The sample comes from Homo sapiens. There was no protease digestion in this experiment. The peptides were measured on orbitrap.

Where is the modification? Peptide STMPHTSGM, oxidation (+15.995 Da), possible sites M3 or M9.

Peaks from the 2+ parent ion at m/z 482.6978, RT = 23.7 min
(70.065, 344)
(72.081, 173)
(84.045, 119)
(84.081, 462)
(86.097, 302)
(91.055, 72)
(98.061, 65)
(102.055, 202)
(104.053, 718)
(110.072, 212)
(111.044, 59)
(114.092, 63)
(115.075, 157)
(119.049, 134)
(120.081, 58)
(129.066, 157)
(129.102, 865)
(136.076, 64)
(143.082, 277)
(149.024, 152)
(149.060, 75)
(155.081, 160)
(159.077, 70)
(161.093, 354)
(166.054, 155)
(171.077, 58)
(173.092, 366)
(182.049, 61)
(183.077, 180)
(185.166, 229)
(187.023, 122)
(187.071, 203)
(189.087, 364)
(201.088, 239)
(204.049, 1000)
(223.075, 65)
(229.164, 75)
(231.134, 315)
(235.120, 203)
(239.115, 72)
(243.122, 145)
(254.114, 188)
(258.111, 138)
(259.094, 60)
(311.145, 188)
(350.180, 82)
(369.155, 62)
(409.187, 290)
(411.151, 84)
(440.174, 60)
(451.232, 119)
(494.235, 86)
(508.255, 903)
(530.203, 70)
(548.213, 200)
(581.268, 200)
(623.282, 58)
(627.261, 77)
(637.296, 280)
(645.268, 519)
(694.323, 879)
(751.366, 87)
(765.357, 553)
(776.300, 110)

Modified at M9: STMPHTSGM[+15.9949]. M9, not M3, is consistent with y1+ at 166.054, y5+ at 548.213 and y6+ at 645.268.

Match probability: 0.99
Ion assignments:
y1+: 166.054
y2+: 223.075
y4+: 411.151
y5+: 548.213
y6+: 645.268
y7+: 776.300
b2+: 189.087
y1-CH4SO+: 102.055
y2-CH4SO+: 159.077
y5-H2O+: 530.203
y6-CH4SO+: 581.268
y6-H2O+: 627.261
b2-H2O+: 171.077
a2+: 161.093
Imm-P: 70.065
Imm-M: 104.053
Imm-H: 110.072